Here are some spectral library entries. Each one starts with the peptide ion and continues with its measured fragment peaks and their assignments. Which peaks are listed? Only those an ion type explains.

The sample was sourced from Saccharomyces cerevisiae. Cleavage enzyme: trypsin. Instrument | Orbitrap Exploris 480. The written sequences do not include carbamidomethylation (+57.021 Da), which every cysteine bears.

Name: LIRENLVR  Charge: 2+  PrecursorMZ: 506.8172
112.087 619 Imm-R-NH3
158.092 1072 y1-NH3
175.119 9999 y1
199.180 4761 a2
227.175 648 b2
257.161 796 y2-NH3
274.188 557 y2
383.276 850 b3
393.731 1268 y6++
441.761 759 y7-NH3++
450.273 770 y7++
497.806 1154 prec-H2O++
498.305 2693 prec-NH3++
501.315 2116 y4
626.361 2558 b5
630.355 3171 y5
711.450 2668 a6
739.444 6278 b6
769.430 8302 y6-NH3
810.518 4424 a7
838.515 5348 b7
882.515 3296 y7-NH3
Est. probability: 0.99

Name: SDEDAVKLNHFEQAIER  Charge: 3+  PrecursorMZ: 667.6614
102.055 3095 Imm-E
110.071 5327 Imm-H
120.081 4091 Imm-F
175.071 5053 a2
175.119 3259 y1
203.066 8651 b2
217.082 1065 int DE-CO
245.076 2993 int DE
304.163 1340 y2
316.115 1551 int EDA
332.109 1838 b3
360.103 1368 int DED
417.247 1124 y3
429.126 1019 b4-H2O
447.137 1653 b4
488.285 2145 y4
493.290 898 int KLNH
515.260 2027 y8++
518.174 1865 b5
555.260 2198 b10++
572.283 1355 y9++
616.340 4775 y5
620.304 1230 y10-NH3++
628.819 2717 y10++
661.659 1194 prec-H2O+++
661.988 1750 prec-NH3+++
684.353 2241 y11-NH3++
692.870 7226 y11++
733.893 1285 y12-NH3++
742.401 3845 y12++
745.383 8842 y6
769.404 1442 y13-NH3++
777.922 4174 y13++
826.929 1592 y14-NH3++
835.436 4953 y14++
890.953 1365 y15-H2O++
891.446 2442 y15-NH3++
892.451 9999 y7
899.958 3464 y15++
957.479 950 y16++
972.466 2059 b9
1029.510 3549 y8
1109.524 1402 b10
1143.553 3803 y9
1256.639 2802 y10
1384.742 899 y11
Est. probability: 0.99

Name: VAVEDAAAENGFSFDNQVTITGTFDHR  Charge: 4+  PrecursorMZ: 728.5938
101.071 1815 Imm-Q
102.055 1855 Imm-E
120.081 9999 Imm-F
143.118 3297 a2
171.113 3331 b2
175.120 1433 y1
270.181 1320 b3
312.179 5964 y2
344.148 1496 int VED
656.331 1723 b7
694.846 1430 y12++
732.339 4286 y6
833.397 7530 y7
869.404 1516 y15++
946.471 4159 y8
1027.472 1555 b11
1047.522 9474 y9
1146.591 2784 y10
Est. probability: 0.99

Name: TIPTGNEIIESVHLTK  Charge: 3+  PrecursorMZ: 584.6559
102.055 447 Imm-E
110.071 743 Imm-H
129.102 296 y1-H2O
130.086 200 y1-NH3
147.113 319 y1
171.113 993 int PT-CO
187.144 9999 a2
199.108 817 int PT
215.139 1687 b2
244.093 197 int NE
248.160 632 y2
251.150 339 int HL
256.130 260 int PTG
301.114 418 int GNE
324.167 208 int SVH
361.244 490 y3
370.171 532 int PTGN
398.222 197 y7-H2O++
402.163 232 int TGNE
453.208 465 int ESVH
480.294 193 y4-H2O
498.304 1160 y4
499.216 2300 int PTGNE
513.276 215 y14+++
566.293 573 b6-H2O
567.283 233 b6-NH3
597.370 288 y5
612.299 1412 int PTGNEI
670.364 191 y12++
684.403 1559 y6
720.891 279 y13++
760.906 388 y14-NH3++
769.418 1116 y14++
769.916 1169 y14++ iso1
795.441 539 y7-H2O
813.446 2276 y7
909.512 179 y8-NH3
926.530 2346 y8
1039.616 1077 y9
1168.661 379 y10
1282.701 174 y11
1339.725 565 y12
1440.768 220 y13
1441.766 229 y13 iso1
Est. probability: 0.99